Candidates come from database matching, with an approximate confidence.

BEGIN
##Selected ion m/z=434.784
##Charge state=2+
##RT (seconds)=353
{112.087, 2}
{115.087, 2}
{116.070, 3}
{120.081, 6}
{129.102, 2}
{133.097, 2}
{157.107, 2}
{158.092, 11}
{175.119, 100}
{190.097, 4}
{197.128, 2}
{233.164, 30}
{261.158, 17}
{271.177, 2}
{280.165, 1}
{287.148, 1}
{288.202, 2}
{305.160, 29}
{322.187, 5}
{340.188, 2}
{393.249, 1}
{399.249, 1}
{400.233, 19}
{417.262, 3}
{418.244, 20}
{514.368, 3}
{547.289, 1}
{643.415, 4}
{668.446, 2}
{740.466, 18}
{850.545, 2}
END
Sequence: KPELILR (secure, 99%)
Elemental formula: C40H73N11O10
Calculated mass: 867.5542 Da
Backbone bonds with an ion: 5 of 6
Measured neutral mass: 867.553 Da
Residues the ladder does not order: none
Peak annotations: {"175.119": "y1", "288.202": "y2", "514.368": "y4", "643.415": "y5", "740.466": "y6", "157.107": "y1-H2O", "158.092": "y1-NH3", "271.177": "y2-NH3", "340.188": "int(PEL)", "112.087": "imm(R-NH3)"}

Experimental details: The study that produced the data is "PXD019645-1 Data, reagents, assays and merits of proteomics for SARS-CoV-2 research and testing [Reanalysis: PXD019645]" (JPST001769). Protein cleavage by trypsin. These spectra were measured on Orbitrap Fusion Lumos.